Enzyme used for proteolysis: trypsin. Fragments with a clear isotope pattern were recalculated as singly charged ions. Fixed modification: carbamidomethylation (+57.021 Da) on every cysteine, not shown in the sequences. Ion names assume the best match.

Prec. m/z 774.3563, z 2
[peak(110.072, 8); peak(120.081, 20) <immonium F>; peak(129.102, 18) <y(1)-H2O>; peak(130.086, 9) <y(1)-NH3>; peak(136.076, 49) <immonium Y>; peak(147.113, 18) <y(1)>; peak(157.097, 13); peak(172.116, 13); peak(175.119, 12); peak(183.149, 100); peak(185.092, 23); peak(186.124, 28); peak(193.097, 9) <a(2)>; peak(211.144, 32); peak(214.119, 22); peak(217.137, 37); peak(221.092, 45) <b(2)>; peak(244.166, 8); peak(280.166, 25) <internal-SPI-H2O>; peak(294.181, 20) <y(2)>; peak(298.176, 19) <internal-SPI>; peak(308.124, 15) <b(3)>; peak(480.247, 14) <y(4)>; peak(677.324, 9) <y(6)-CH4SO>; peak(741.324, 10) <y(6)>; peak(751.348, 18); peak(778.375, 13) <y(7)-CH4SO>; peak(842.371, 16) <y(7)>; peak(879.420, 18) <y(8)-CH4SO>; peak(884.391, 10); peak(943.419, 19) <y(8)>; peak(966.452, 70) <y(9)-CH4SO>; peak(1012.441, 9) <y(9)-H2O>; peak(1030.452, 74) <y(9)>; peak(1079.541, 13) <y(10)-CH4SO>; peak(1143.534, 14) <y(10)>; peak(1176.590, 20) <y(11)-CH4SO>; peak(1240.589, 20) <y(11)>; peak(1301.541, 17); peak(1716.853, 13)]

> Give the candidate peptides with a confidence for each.
YGSPISTTNM[Oxidation]GEFK, 99%

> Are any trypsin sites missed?
Zero missed sites.